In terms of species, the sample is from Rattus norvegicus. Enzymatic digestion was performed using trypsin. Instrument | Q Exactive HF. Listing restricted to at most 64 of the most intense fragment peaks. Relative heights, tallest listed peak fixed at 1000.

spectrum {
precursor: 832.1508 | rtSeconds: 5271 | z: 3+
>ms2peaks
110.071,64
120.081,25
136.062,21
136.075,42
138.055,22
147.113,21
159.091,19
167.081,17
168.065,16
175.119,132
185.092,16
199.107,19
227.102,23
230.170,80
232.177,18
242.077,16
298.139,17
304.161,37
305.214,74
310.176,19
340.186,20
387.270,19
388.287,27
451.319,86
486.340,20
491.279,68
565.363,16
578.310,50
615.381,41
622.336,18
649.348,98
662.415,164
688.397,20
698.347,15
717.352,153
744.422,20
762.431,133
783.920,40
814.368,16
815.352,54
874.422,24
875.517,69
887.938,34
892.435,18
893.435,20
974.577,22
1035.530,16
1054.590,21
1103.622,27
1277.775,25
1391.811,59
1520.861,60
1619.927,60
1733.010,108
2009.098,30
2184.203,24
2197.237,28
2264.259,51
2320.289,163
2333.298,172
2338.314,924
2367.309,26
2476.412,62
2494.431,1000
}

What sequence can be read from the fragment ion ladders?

The neutral mass is 2493.431 Da for the 3+ precursor at m/z 832.1508.

y-ion series, C-terminus onward, starting at 19.018 (water plus a proton):
y1 175.119: +156.101 = R
y3 387.270: +212.151 = possibly L/I + V
y4 486.340: +99.070 = V
y5 615.381: +129.041 = E
y6 744.422: +129.041 = E
y8 1277.775: +533.353 = possibly K(+304.21) + T
y9 1391.811: +114.036 = N
y10 1520.861: +129.050 = E
y11 1619.927: +99.066 = V
y12 1733.010: +113.083 = L/I
Gap between the last y ion and the whole peptide (MH+): 761.43 = an unresolved gap

b-ion ladder, read starting at the N-terminus, from a single proton (1.007):
b? 491.279: +490.272 = possibly W, or A + D, or E + G, after taking off the terminal +304.21
b? 578.310: +87.031 = S
b? 649.348: +71.038 = A
b? 762.431: +113.083 = L/I
b? 875.517: +113.086 = L/I
b? 974.577: +99.060 = V
b? 1103.622: +129.045 = E
b? 2009.098: +905.476 = an unresolved gap

That gives [490.272 Da]SALLVEN[533.353 Da]EEV[212.151 Da]R; these steps do not settle the rest. Leu and Ile weigh the same, so both are written L.

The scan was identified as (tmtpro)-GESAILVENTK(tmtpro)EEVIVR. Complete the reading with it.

Gap 490.272 -> (tmtpro)-GE (490.271)
Gap 533.353 -> TK(tmtpro) (533.350)
Gap 212.151 -> IV (212.152)
Whole peptide: calculated 2493.430 Da, measured 2493.431.

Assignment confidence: confident
Assigned peaks: y1 (175.119); whole tag (305.214); y3 (387.270); y4 (486.340); b2 (491.279); b3 (578.310); y5 (615.381); b4 (649.348); y6 (744.422); b5 (762.431); b6 (875.517); b7 (974.577); b14^2 (1054.590); b8 (1103.622); y8 (1277.775); y9 (1391.811); y10 (1520.861); y11 (1619.927); y12 (1733.010); b13 (2009.098); precursor (2494.431)